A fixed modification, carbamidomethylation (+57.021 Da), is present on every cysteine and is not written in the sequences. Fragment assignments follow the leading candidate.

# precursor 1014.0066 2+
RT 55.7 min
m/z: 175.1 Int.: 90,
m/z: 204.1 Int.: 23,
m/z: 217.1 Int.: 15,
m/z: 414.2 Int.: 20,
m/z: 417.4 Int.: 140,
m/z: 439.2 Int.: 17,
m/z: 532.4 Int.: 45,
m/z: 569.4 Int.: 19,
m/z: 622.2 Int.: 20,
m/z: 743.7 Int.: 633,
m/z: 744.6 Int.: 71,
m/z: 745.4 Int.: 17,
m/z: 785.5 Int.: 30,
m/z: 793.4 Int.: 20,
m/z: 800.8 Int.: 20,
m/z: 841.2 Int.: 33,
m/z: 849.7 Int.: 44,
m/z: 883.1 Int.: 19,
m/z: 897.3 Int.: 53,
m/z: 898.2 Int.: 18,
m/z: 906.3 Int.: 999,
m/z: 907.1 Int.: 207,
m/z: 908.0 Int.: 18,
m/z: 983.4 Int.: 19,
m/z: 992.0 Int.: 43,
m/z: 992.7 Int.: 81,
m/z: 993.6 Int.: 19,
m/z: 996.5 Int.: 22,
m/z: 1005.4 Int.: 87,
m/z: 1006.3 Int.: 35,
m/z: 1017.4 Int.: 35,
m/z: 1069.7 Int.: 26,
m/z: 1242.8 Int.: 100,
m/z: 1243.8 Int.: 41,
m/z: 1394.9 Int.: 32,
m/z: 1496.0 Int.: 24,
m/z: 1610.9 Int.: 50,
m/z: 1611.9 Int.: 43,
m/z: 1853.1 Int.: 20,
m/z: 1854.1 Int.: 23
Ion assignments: {"175.1": "y1", "417.4": "y3", "532.4": "y4", "622.2": "y11²⁺", "743.7": "y13²⁺", "785.5": "b7", "849.7": "y15²⁺", "897.3": "y16-H2O²⁺", "906.3": "y16²⁺", "992.7": "b9-H2O", "1005.4": "prec-H2O²⁺", "1017.4": "y9", "1242.8": "y11", "1243.8": "y11 isotope", "1496.0": "b14", "1610.9": "b15", "1611.9": "b15 isotope"}
Peptide call: TDLPDSRPQASVVEDIER, 0.99
Monoisotopic mass: 2025.9967 Da; Precursor error: +1.0 ppm; Matched intensity: 77%; Bonds covered: 8 of 17; Protein: Signal recognition particle receptor subunit beta (TGME49_264440, S8GH99); Observed mass: 2025.999 Da

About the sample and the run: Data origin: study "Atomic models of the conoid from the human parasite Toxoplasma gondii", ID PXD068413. The sample originates from Toxoplasma gondii. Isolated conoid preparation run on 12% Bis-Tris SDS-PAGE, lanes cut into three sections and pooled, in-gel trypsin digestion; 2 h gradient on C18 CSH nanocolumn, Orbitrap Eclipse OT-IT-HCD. Digestion: trypsin. Tandem mass spectra were obtained on Orbitrap Eclipse. Expect fragment mass errors of up to 0.5 m/z.